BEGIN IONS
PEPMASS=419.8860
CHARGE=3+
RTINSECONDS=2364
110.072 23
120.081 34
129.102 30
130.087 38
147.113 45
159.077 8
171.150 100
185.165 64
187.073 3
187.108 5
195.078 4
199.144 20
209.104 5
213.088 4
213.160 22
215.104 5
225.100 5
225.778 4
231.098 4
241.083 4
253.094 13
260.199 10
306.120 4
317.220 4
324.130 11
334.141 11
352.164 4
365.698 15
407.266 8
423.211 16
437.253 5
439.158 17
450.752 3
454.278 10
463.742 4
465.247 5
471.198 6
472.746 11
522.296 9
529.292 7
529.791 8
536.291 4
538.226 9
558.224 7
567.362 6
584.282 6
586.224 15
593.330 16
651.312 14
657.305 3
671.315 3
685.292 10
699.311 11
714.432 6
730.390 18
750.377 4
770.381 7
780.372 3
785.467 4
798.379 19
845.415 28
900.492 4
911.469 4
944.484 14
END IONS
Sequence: EEVDAFIHGLK
Confidence in the match: near certain
Modified residues: none
Theoretical neutral mass: 1256.6401 Da
Mass error: -3.1 ppm
Backbone bonds with an ion: 8 of 10
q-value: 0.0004
Neutral mass: 1256.636 Da
Residues the ladder does not order: E1-V3
Fragment matches:
110.072 Imm-H
120.081 Imm-F
129.102 y1-18
130.087 y1-17
147.113 y1
231.098 a2
241.083 b2-18
260.199 y2
317.220 y3
334.141 int. DAF
437.253 y4-17
450.752 y8^2
454.278 y4
567.362 y5
714.432 y6
785.467 y7
900.492 y8
Probable co-eluting peptide: VVLVDHADFLK/3 at m/z 419.24, with b2 199.144, y3 407.266, y4 522.296, y5 593.330, y6 730.390, y7 845.415, y8 944.484

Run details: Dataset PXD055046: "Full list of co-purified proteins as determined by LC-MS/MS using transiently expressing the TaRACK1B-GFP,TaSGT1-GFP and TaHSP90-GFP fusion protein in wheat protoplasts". The sample under study is from Triticum aestivum. GFP-tagged wheat proteins TaRACK1B, TaSGT1 and TaHSP90 were transiently expressed in wheat protoplasts and immunoprecipitated to identify their co-purifying interacting proteins by LC-MS/MS. Each run holds the pull-down of one bait protein. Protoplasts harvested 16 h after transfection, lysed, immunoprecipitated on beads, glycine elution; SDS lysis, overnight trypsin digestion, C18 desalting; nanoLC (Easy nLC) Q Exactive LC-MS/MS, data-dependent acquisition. Recorded for this sample: material: protoplasts; genotype: transient expression of TaSGT1-GFP; treatment: bait TaSGT1-GFP; time: 16 h after transfection; extract: immunoprecipitation eluate. Protein cleavage by trypsin. MS2 fragmentation method: HCD.